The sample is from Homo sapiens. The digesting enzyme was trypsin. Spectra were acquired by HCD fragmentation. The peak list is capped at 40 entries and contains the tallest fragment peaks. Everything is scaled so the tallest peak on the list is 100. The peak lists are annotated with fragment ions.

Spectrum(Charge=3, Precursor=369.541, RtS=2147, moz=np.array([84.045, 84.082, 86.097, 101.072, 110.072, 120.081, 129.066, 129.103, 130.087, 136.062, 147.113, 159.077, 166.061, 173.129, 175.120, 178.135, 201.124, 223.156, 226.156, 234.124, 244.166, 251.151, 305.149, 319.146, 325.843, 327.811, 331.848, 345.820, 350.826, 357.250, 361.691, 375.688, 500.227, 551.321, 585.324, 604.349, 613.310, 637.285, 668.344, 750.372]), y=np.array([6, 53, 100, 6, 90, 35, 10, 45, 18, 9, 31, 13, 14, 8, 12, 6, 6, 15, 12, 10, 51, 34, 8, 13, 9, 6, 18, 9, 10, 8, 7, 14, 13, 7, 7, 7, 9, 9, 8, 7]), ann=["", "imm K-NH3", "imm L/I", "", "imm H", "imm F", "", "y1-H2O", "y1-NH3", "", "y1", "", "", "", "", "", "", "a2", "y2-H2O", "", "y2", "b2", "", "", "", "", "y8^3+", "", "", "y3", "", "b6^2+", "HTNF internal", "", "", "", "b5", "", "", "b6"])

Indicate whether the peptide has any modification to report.
No modification to report.

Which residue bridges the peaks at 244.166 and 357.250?
That is a gap of 113.084, so it matches leucine or isoleucine (L/I) (residue mass 113.084).

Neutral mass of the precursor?
The neutral mass is 1105.601 Da, from (m/z − 1.00728) × 3.

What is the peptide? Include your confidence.
LHTNFHIPK - 0.99